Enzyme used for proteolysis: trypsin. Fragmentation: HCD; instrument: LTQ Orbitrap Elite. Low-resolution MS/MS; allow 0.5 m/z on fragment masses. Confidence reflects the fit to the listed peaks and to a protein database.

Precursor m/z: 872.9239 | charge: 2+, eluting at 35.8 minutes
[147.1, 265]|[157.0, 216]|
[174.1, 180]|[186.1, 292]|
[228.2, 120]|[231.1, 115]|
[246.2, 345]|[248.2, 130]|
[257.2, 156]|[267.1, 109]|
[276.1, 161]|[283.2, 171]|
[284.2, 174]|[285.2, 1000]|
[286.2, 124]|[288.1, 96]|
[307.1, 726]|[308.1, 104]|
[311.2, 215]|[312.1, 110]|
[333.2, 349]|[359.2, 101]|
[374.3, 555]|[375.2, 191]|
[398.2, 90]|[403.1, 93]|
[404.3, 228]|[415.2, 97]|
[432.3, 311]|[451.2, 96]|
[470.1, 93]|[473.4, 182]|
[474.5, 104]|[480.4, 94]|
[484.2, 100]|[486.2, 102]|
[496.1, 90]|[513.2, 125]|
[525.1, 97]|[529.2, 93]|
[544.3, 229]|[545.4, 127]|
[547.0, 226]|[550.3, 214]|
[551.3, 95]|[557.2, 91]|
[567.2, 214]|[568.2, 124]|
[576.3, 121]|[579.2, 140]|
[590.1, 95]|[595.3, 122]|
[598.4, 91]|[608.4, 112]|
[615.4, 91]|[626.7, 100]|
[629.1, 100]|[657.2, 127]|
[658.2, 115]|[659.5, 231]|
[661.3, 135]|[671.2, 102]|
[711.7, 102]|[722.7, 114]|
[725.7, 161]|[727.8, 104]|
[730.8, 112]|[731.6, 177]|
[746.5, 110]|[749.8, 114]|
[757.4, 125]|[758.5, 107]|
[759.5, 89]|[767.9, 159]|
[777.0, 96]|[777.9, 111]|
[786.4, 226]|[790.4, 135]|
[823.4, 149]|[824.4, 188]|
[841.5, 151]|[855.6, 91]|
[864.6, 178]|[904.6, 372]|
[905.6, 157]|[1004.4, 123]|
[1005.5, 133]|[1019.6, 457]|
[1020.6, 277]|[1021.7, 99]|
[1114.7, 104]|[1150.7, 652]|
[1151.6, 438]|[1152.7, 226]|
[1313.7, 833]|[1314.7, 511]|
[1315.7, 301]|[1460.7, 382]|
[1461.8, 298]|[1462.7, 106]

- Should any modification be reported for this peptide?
  No.

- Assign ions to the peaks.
  * 147.1 = y1 +K
* 246.2 = y2 +V
* 374.3 = y3 +K
* 473.4 = y4 +V
* 544.3 = y5 +A
* 659.5 = y6 +D
* 790.4 = y7 +M
* 904.6 = y8 +N
* 1019.6 = y9 +D
* 1150.7 = y10 +M
* 1313.7 = y11 +Y
* 1460.7 = y12 +F
* 157.0 = b2 +VG
* 285.2 = b3 +Q
* 432.3 = b4 +F
* 595.3 = b5 +Y
* 841.5 = b7 +MD
* 228.2 = y2-H2O
* 267.1 = b3-H2O
* 415.2 = b4-NH3
* 824.4 = b7-NH3
* 257.2 = a3
* 404.3 = a4
* 823.4 = b7-H2O or y14²⁺
* 375.2 = y3+i
* 905.6 = y8+i
* 1020.6 = y9+i
* 1151.6 = y10+i
* 1314.7 = y11+i
* 1461.8 = y12+i

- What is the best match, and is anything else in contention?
    VGQFYMDNMDAVKVK [0.99]

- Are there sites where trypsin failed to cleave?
  1 missed: after K13.

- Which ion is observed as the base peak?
  m/z: 285.2 | Ion: b3 | Description: the first 3 residues (VGQ), charge 1+